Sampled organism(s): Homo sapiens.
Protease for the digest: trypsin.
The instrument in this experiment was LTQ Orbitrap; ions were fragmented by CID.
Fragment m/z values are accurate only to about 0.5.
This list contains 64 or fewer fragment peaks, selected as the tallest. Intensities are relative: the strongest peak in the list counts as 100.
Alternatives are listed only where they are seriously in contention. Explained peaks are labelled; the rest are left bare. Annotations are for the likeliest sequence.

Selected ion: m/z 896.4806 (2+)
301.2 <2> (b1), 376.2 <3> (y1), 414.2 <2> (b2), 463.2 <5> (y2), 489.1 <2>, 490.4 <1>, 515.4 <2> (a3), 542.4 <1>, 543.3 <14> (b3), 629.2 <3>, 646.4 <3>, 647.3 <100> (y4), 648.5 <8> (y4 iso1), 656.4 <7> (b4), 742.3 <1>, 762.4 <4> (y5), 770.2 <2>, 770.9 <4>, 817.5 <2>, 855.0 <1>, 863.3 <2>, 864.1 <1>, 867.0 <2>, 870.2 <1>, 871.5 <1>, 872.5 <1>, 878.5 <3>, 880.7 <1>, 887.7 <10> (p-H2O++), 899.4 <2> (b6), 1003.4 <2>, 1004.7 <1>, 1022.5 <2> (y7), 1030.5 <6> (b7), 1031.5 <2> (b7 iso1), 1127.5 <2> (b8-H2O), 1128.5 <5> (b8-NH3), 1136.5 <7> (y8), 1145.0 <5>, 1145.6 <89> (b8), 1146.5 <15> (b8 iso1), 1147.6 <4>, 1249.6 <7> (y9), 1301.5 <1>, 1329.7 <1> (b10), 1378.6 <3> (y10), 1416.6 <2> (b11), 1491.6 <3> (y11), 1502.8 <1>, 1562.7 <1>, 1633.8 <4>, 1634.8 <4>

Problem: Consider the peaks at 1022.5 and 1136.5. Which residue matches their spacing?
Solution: The difference is 114.0, which corresponds to asparagine (N), residue mass 114.0.

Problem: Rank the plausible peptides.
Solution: [TMT6plex]-ALELNEMDPSSK[TMT6plex]
Conf.: 99%
Alternative assignments: -

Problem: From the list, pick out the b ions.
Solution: b1, b2, b3, b4, b6, b7, b8, b10 and b11.

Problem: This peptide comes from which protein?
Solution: Oxysterol-binding protein-related protein 3 (OSBPL3, Q9H4L5), residues 789 to 800.

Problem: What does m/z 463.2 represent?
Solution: m/z 463.2 is due to y2, that is, the last 2 residues (SK), charge 1+.

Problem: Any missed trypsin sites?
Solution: None.